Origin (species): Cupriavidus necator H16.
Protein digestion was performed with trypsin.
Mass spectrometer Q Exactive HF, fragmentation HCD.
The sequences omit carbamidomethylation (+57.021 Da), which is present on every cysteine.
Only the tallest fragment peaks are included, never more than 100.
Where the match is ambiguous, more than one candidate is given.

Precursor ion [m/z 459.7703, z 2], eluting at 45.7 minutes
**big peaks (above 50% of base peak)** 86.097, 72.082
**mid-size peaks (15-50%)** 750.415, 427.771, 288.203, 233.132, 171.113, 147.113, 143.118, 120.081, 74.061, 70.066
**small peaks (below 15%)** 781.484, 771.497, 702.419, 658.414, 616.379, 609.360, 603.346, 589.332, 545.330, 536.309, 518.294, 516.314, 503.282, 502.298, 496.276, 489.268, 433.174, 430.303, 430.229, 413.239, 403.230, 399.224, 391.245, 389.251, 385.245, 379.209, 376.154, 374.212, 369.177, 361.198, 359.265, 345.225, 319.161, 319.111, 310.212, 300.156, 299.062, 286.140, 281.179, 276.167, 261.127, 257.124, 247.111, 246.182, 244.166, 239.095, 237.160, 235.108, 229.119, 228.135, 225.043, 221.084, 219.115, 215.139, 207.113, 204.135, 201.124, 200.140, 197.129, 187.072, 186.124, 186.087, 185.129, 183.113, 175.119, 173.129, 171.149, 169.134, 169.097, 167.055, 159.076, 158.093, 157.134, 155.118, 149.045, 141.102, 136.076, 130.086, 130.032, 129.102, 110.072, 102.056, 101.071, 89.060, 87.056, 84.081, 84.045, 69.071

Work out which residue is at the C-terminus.
That is lysine (K).

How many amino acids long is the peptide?
Peptide length = 8 residues.

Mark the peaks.
147.113 y1 +K, 246.182 y2 +V, 359.265 y3 +L, 430.303 y4 +A, 545.330 y5 +D, 658.414 y6 +L, 771.497 y7 +L, 261.127 b2 +M(ox)L, 374.212 b3 +L, 129.102 y1-H2O, 130.086 y1-NH3, 197.129 b2-CH4SO, 310.212 b3-CH4SO, 496.276 b5-CH4SO, 609.360 b6-CH4SO, 233.132 a2, 427.771 p-CH4SO(2+), 300.156 LDA internal, 399.224 DALV internal, 413.239 LLDA internal, 72.082 imm V, 84.081 imm K-NH3, 86.097 imm L/I

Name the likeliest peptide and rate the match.
M(ox)LLDALVK, very strong

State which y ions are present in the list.
y1, y2, y3, y4, y5, y6 and y7.

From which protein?
Succinate dehydrogenase iron-sulfur subunit (sdhB, Q0K8G0), residues 33 to 40.

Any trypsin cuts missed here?
The peptide contains none.